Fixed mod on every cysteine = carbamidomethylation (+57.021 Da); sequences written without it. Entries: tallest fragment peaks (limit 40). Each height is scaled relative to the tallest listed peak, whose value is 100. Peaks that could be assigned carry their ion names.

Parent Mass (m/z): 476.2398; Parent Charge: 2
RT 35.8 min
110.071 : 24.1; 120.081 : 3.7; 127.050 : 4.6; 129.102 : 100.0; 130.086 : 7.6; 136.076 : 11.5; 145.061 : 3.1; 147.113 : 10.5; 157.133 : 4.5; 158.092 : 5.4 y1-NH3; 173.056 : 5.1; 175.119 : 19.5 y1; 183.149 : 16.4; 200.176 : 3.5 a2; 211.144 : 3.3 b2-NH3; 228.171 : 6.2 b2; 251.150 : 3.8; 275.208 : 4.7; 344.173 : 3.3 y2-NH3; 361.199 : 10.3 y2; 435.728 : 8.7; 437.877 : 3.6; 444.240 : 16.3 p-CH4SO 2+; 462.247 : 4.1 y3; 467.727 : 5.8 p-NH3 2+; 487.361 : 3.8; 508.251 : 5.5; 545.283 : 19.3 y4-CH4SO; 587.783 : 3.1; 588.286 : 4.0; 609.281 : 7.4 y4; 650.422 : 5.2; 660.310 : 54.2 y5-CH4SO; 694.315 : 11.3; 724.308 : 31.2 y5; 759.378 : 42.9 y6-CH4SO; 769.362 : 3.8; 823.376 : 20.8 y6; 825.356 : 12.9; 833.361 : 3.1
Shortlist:
#1 KVDM[Oxidation]TWR (prob. 0.99)
Modified residues: oxidation on M4 | Monoisotopic mass: 950.4644 Da | Error: +0.7 ppm | Bond coverage: 6 of 6 | Neutral mass: 950.465 Da

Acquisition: The proteins were cleaved with trypsin. Which instrument and fragmentation? Orbitrap Exploris 480 and HCD.